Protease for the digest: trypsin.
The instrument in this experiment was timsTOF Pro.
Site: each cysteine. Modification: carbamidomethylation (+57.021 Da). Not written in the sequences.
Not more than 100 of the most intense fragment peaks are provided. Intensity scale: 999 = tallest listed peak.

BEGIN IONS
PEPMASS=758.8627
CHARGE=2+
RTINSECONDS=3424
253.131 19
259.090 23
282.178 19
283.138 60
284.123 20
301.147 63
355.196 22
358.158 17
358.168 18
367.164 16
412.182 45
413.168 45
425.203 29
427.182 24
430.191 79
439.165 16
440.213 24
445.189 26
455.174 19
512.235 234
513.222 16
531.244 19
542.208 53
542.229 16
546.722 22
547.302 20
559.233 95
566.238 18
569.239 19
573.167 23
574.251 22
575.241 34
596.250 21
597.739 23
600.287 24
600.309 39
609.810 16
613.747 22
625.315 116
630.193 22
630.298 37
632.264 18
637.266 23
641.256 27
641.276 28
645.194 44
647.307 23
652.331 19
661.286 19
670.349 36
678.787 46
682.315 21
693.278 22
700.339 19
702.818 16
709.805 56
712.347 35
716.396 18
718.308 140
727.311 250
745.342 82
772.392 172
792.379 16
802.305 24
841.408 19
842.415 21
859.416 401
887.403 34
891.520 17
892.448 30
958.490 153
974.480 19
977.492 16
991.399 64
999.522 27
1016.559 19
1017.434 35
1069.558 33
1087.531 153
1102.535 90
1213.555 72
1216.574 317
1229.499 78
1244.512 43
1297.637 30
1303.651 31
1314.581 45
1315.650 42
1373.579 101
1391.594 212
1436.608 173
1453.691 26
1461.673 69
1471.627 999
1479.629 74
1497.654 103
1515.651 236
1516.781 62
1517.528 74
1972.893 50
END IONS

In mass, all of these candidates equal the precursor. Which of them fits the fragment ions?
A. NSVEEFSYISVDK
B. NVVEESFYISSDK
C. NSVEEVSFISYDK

C fits best.

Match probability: 99%
Annotation: 859.416 [y7], 1216.574 [y10], 727.311 [b7-H2O], 512.235 [y4], 772.392 [y6], 958.490 [y8], 1087.531 [y9], 625.315 [y5], 559.233 [b5], 745.342 [b7], 430.191 [b4], 301.147 [b3], 283.138 [b3-H2O], 542.208 [b5-NH3], 412.182 [b4-H2O], 413.168 [b4-NH3], 1315.650 [y11], 1297.637 [y11-H2O], 425.203 [y3], 641.276 [b6-NH3], 600.287 [y10-NH3(2+)], 284.123 [b3-NH3], 531.244 [a5], 841.408 [y7-H2O], 358.158 [VEE internal]